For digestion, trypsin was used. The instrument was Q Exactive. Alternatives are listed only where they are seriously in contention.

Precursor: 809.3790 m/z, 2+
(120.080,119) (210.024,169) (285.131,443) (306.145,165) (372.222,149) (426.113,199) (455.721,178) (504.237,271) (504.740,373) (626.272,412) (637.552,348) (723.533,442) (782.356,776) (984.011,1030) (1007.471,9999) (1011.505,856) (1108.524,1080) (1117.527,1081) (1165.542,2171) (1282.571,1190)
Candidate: FASFGTPQGVC(cam)GSFR [very strong, 99%]
Modified residues: carbamidomethylation on C11
Chemical formula: C72H104N20O21S
Theoretical neutral mass: 1616.7406 Da
Mass error: +1.8 ppm
Explained intensity: 71%
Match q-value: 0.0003
Neutral mass: 1616.743 Da
Annotated peaks: 120.08: immonium F | 306.15: b3 | 455.72: y8++ | 504.24: y9++ | 626.27: y5 | 782.36: y7 | 1007.47: y9 | 1108.52: y10 | 1165.54: y11